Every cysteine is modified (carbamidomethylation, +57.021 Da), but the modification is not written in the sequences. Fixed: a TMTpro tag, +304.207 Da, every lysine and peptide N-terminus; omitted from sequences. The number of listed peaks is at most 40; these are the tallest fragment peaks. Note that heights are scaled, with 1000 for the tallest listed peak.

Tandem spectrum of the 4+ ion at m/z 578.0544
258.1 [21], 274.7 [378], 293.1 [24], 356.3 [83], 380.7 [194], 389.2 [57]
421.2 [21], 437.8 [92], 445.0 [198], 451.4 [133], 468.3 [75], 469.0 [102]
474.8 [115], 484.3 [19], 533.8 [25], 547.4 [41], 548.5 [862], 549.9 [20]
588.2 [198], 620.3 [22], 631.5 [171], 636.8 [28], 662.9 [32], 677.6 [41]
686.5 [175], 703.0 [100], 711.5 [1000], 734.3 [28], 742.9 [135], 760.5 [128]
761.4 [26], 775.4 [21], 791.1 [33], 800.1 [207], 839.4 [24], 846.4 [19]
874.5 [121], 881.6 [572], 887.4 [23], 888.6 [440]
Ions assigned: 451.4 is y1 +K; 548.5 is y2 +P; 274.7 is y2^2; 711.5 is y3 +Y; 356.3 is y3^2; 662.9 is y9^2; 775.4 is y11^2 +QP; 468.3 is b1 +Y; 631.5 is b2 +Y; 760.5 is b3 +E; 888.6 is b4 +Q; 445.0 is b4^2; 636.8 is b8^2; 686.5 is b9^2 +V; 742.9 is b10^2 +L; 800.1 is b11^2 +N; 881.6 is b12^2 +Y; 677.6 is b9-H2O^2; 791.1 is b11-H2O^2; 761.4 is b3 isotope
Match: YYEQPDN[Deamidated]GVLNYPK
Estimated confidence: 0.95
Calculated mass: 2308.1873 Da
Intensity explained: 79%
Bond coverage: 11 of 13
Source protein: Sodium/potassium-transporting ATPase subunit beta-2 (Atp1b2, P14231)
Location: 134-147
Organism: Mus musculus
Order not shown by the fragments: D6-G8

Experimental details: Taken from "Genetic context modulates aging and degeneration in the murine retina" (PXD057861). Sample: Mus musculus. Conditions of this sample: material: retina; mixed conditions: nine mouse strains at 4, 12 and 18 months, both sexes, plus pooled carrier channel. Peptides were produced with trypsin as the protease. Note that the data were acquired on Orbitrap Eclipse with CID fragmentation. Fragment masses are of low resolution, good to about 0.5 m/z.